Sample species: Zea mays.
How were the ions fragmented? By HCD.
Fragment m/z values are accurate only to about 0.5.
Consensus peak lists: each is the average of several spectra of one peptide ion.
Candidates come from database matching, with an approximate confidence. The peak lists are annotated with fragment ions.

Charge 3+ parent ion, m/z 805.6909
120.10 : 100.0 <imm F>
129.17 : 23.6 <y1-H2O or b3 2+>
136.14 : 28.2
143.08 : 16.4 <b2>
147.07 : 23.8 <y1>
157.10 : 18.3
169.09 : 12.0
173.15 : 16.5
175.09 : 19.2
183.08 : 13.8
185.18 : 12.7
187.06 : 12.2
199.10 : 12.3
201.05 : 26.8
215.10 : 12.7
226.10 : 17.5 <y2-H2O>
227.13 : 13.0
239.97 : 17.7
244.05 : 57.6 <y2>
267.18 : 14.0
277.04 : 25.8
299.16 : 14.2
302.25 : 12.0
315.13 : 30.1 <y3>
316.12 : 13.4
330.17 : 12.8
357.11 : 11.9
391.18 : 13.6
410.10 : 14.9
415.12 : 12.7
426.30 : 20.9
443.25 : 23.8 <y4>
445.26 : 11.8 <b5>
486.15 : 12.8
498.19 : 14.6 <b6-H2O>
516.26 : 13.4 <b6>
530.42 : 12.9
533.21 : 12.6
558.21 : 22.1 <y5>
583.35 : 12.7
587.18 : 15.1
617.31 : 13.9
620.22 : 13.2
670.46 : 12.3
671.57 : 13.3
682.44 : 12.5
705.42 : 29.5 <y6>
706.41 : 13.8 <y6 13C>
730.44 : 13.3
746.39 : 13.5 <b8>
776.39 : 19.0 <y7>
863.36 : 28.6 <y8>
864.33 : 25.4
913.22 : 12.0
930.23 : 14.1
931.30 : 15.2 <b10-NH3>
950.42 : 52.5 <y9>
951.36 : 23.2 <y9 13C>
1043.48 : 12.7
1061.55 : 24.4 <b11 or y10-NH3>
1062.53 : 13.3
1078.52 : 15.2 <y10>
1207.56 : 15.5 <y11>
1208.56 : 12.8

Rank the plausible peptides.
AANSTADDDSLFEQSSAFDQAPK (prob. 99%)

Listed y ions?
y1, y2, y3, y4, y5, y6, y7, y8, y9, y10 and y11.

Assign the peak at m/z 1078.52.
Ion: y10. m/z: 1078.52. Corresponds to the last 10 residues (QSSAFDQAPK), charge 1+.

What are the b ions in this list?
b2, b5, b6 and b8.

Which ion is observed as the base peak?
At m/z 120.10 the ion is imm F, which denotes the immonium ion of phenylalanine.